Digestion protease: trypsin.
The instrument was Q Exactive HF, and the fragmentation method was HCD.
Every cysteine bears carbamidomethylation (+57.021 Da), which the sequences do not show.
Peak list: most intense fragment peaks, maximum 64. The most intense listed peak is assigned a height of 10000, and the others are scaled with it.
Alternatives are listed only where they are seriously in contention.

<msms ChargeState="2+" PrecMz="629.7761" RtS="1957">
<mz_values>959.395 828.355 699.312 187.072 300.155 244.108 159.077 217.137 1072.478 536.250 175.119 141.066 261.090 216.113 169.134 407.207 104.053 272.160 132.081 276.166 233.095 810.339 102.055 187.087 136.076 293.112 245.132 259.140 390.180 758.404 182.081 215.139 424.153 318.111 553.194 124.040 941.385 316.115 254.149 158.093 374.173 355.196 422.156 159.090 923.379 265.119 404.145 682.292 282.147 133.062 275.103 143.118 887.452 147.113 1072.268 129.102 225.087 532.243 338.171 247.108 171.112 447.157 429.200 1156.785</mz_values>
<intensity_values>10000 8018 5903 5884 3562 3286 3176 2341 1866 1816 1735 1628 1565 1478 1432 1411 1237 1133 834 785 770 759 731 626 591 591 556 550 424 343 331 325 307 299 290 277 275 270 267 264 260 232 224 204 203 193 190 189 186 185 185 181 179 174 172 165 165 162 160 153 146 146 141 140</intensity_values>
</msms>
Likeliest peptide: GEIMEYEMTR (very high)
Mods: none
Formula: C52H83N13O19S2
Mass error: +0.5 ppm
Measured neutral mass: 1257.538 Da
Order taken from the database: G1-E2
Ions assigned:
y1+ +R: 175.119
y2+ +T: 276.166
y3+ +M: 407.207
y4+ +E: 536.250
y5+ +Y: 699.312
y6+ +E: 828.355
y7+ +M: 959.395
y8+ +I: 1072.478
b2+ +GE: 187.072
b3+ +I: 300.155
y1-NH3+: 158.093
y2-NH3+: 259.140
y3-NH3+: 390.180
y5-NH3+: 682.292
y6-H2O+: 810.339
y7-H2O+: 941.385
b3-H2O+: 282.147
a2+: 159.077
a3+: 272.160
int(IM-CO): 217.137
int(MT): 233.095
int(IM): 245.132
int(ME): 261.090
int(EY-CO): 265.119
int(EY-H2O): 275.103
int(EY): 293.112
int(EIM): 374.173
int(EYE-H2O): 404.145
int(EYE): 422.156
int(MEY): 424.153
int(MEYE): 553.194
imm E: 102.055
imm M: 104.053
imm Y: 136.076